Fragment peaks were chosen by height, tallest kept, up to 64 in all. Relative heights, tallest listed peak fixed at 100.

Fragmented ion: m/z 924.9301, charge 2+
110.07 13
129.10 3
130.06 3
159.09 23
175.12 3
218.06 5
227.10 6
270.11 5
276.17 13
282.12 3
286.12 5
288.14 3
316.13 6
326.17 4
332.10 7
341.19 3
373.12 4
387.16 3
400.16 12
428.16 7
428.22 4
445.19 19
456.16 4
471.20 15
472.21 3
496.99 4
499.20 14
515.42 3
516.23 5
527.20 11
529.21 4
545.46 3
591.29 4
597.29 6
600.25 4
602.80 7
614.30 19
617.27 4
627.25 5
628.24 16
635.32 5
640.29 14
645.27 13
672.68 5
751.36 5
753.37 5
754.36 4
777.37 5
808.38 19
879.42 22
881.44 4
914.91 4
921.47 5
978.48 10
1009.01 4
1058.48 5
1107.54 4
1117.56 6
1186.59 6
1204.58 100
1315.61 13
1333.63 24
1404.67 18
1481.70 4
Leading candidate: GC[+57.0215]NLAEPEVAGHWSHGK
ID confidence: 90%
Runners-up: none in contention
PTMs: carbamidomethylation on C2
Elemental formula: C79H117N25O25S
Calculated monoisotopic mass: 1847.8373 Da
Precursor mass error: +4.5 ppm
Residues whose order the peaks leave open: G1-C2, H15-K17
Fragment assignments:
ion	m/z
y11	1204.58
y12	1333.63
immonium W	159.09
y8	879.42
y5	614.30
y7	808.38
b4	445.19
y13	1404.67
b6-NH3	628.24
b5-NH3	499.20
y12-H2O	1315.61
immonium H	110.07
b6	645.27
y9	978.48
b3	332.10
b4-NH3	428.16
y11++	602.80
int EP	227.10
b6-H2O	627.25
y6	751.36
b2	218.06
y10	1107.54
int PEV	326.17
y4	428.22
int PEVAGH	591.29
a6	617.27
y3	341.19
y1-H2O	129.10
int SHG	282.12

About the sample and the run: The sample analysed here came from Homo sapiens. These are HCD spectra.